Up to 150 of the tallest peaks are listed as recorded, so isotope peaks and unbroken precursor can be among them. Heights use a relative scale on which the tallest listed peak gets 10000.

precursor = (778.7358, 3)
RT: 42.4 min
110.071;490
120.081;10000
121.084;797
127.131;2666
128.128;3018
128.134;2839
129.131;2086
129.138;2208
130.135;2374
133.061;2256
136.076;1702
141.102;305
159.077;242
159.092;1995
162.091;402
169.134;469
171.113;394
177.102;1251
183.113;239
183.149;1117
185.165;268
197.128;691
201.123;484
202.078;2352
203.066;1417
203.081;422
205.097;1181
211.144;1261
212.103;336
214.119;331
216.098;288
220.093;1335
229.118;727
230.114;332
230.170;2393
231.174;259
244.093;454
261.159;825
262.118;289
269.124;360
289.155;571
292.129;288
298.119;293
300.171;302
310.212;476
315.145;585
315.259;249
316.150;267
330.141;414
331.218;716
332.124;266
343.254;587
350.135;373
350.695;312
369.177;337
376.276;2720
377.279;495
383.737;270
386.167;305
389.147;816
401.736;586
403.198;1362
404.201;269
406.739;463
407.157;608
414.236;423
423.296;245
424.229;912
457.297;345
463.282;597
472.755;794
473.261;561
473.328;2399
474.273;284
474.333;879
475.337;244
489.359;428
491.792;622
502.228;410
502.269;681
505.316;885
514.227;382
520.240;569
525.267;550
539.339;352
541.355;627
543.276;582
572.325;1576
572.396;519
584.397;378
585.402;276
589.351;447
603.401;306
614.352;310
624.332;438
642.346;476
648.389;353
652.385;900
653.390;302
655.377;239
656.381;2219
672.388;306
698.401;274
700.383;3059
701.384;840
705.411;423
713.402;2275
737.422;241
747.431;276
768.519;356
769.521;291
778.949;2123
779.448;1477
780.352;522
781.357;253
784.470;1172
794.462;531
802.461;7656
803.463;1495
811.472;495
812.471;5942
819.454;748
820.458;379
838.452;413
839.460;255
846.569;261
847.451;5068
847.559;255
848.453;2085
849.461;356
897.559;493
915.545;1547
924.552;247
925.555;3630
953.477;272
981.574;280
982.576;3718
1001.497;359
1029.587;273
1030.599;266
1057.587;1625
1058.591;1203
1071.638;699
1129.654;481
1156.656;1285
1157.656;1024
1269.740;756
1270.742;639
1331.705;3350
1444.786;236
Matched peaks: {"133.061": "y1", "220.093": "y2", "343.254": "b1", "457.297": "b2", "572.325": "b3", "700.383": "b4", "847.451": "b5", "1057.587": "b7", "1156.656": "b8", "1269.740": "b9", "203.066": "y2-NH3", "330.141": "y3-H2O", "315.259": "a1", "672.388": "a4", "819.454": "a5", "1029.587": "a7", "310.212": "internal PLV", "423.296": "internal PLVI", "120.081": "imm(F)", "159.092": "imm(W)", "230.170": "cleaved tag", "127.131": "reporter ion", "128.128": "reporter ion", "128.134": "reporter ion", "129.131": "reporter ion", "129.138": "reporter ion", "130.135": "reporter ion", "121.084": "imm(F) isotope", "231.174": "cleaved tag isotope", "701.384": "b4 isotope", "820.458": "a5 isotope", "848.453": "b5 isotope", "849.461": "b5 2nd isotope", "1030.599": "a7 isotope", "1058.591": "b7 isotope", "1157.656": "b8 isotope", "1270.742": "b9 isotope"}
Candidate sequences:
1. [TMT6plex]-LNDQFPLVIWQTGSGTQSN (99%)
Modifications: a TMT 6/10/11-plex tag on the N-terminus
Precursor mass error: +0.0 ppm
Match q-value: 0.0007
Stretches of unproven order: P6-L7, W10-Q17

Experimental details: This one is from Chryseobacterium sp. P567. The sample: strain: WX1; material: cells; time: 24 h; medium: doxycycline degradation medium. The digesting enzyme was trypsin. The mass spectrometer used was Orbitrap Exploris 480, with HCD as the fragmentation method.